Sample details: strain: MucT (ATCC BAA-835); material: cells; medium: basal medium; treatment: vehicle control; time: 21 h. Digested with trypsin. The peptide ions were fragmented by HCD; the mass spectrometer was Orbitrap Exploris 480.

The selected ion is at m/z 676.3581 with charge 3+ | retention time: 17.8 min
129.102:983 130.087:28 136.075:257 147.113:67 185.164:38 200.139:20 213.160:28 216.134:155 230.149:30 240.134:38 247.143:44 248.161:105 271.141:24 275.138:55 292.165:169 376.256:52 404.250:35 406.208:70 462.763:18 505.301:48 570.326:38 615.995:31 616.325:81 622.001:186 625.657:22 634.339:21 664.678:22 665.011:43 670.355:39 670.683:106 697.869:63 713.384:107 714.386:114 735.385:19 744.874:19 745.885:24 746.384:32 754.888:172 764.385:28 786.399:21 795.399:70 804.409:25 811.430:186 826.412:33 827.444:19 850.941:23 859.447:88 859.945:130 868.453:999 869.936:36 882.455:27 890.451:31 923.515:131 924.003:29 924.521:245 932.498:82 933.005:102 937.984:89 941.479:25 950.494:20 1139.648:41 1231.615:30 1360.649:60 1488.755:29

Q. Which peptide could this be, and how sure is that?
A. {"YKNLNGLRGEFTEEKTK": "very strong"}

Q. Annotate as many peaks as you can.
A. 129.102 is y1-H2O, 130.087 is y1-NH3, 136.075 is imm Y, 147.113 is y1, 230.149 is y2-H2O, 248.161 is y2, 275.138 is b2-NH3, 292.165 is b2, 376.256 is y3, 406.208 is b3, 505.301 is y4, 616.325 is y5-H2O, 622.001 is y16+++, 634.339 is y5, 670.355 is precursor-H2O+++, 670.683 is precursor-NH3+++, 697.869 is y12++, 735.385 is y6, 745.885 is y13-H2O++, 746.384 is y13-NH3++, 754.888 is y13++, 811.430 is y14++, 826.412 is b14++, 859.447 is y15-H2O++, 859.945 is y15-NH3++, 868.453 is y15++, 882.455 is y7, 890.451 is b15++, 932.498 is y16++, 933.005 is y16++ isotope